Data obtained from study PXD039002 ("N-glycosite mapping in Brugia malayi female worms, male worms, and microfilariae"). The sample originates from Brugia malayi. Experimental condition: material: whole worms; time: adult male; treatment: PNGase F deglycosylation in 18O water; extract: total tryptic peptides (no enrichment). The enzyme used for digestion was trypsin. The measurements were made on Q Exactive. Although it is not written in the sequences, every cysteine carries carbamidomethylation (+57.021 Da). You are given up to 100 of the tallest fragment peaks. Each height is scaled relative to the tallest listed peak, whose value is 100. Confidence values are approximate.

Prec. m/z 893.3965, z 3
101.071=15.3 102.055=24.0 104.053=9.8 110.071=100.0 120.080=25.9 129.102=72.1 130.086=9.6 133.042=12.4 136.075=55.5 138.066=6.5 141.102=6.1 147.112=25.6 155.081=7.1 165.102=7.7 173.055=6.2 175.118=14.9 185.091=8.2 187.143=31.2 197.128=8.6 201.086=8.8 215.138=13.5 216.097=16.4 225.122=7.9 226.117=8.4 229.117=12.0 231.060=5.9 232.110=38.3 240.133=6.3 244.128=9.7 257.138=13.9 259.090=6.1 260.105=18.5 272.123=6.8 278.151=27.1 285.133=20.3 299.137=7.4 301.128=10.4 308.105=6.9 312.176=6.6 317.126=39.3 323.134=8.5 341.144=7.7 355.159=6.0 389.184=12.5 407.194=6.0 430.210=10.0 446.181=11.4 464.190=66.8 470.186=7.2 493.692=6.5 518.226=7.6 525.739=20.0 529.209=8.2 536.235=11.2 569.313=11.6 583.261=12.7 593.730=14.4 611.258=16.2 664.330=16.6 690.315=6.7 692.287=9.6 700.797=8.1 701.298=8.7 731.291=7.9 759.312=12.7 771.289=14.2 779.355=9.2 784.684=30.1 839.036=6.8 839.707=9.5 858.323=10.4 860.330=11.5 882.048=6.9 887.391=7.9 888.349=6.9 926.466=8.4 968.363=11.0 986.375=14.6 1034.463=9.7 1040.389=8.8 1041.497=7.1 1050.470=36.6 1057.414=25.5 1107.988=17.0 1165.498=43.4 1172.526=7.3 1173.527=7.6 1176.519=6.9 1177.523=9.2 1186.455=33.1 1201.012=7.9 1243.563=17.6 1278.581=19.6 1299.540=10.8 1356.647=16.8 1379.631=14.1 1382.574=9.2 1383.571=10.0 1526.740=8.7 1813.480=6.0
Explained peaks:
147.11,y1+
278.15,y2+
407.19,y3+
536.24,y4+
664.33,y5+
779.36,y6+
1050.47,y9+
525.74,y9++
1165.50,y10+
1278.58,y11+
1379.63,y12+
690.32,y12++
1034.46,y18++
1107.99,y19++
1176.52,y20++
784.68,y20+++
839.04,y21+++
464.19,b3+
611.26,b4+
771.29,b5+
858.32,b6+
986.38,b7+
493.69,b7++
1057.41,b8+
529.21,b8++
1186.46,b9+
593.73,b9++
1299.54,b10+
700.80,b11++
1201.01,b20++
129.10,y1-H2O+
130.09,y1-NH3+
389.18,y3-H2O+
518.23,y4-H2O+
260.11,y4-NH3++
446.18,b3-H2O+
968.36,b7-H2O+
1040.39,b8-NH3+
1382.57,b11-H2O+
1383.57,b11-NH3+
692.29,b11-NH3++
299.14,a2+
583.26,a4+
887.39,parent-H2O+++
173.06,int DG
187.14,int LT-CO
197.13,int LT-H2O
201.09,int AE
215.14,int LT
216.10,int SQ
229.12,int ID
231.06,int DD
244.13,int DK
257.14,int HF-CO
259.09,int EE
272.12,int DGV
285.13,int HF
301.13,int YH
308.11,int FC
101.07,imm(Q)
102.06,imm(E)
104.05,imm(M)
110.07,imm(H)
120.08,imm(F)
133.04,imm(C(cam))
136.08,imm(Y)
701.30,b11++ 13C
Peptide call: YYHFCSQAELTIDGVDDKEEMK
Reliability: 99%
Chemical formula: C116H172N28O41S2
Calculated mass: 2677.1676 Da
Mass error: +0.0 ppm
Share of listed intensity explained: 77%
Cleavages seen: 19 of 21
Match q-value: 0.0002
Organism: Brugia malayi
Neutral mass: 2677.168 Da